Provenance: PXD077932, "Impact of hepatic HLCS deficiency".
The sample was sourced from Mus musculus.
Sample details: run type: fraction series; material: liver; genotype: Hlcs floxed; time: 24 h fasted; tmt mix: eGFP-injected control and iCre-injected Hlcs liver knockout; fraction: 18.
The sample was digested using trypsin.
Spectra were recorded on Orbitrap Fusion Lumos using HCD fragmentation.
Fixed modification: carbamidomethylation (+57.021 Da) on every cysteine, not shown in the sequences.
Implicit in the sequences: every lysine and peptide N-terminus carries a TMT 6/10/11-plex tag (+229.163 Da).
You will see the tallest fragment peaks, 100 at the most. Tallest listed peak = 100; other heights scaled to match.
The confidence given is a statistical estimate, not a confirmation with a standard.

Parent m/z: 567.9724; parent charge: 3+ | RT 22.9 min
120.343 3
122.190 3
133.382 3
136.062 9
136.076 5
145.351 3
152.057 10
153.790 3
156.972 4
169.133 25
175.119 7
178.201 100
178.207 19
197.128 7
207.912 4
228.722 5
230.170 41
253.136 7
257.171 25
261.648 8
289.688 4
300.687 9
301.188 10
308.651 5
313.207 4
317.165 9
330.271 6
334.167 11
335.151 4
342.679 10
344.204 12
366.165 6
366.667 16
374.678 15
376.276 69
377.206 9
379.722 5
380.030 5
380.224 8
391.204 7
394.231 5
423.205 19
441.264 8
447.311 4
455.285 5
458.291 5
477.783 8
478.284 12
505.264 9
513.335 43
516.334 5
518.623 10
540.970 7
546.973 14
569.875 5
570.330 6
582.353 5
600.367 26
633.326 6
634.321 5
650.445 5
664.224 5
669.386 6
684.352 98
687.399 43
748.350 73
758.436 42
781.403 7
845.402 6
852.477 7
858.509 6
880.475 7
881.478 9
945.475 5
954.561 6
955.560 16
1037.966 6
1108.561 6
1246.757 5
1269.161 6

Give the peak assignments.
376.276 -> y_1 +K | 513.335 -> y_2 +H | 257.171 -> y_2²⁺ | 600.367 -> y_3 +S | 300.687 -> y_3²⁺ | 687.399 -> y_4 +S | 344.204 -> y_4²⁺ | 758.436 -> y_5 +A | 379.722 -> y_5²⁺ | 954.561 -> y_7 +PV | 477.783 -> y_7²⁺ | 377.206 -> b_1 +M[+15.9949] | 505.264 -> b_2 +Q | 633.326 -> b_3 +Q | 748.350 -> b_4 +D | 845.402 -> b_5 +P | 582.353 -> y_3-H2O | 669.386 -> y_4-H2O | 441.264 -> b_2-CH4SO | 684.352 -> b_4-CH4SO | 781.403 -> b_5-CH4SO | 880.475 -> b_6-CH4SO | 230.170 -> intact tag

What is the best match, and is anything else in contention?
1) M[+15.9949]QQDPVASSHK [99%]

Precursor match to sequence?
From the calculated m/z, 567.9713, an error of +1.9 ppm follows.

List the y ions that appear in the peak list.
y1, y2, y3, y4, y5 and y7.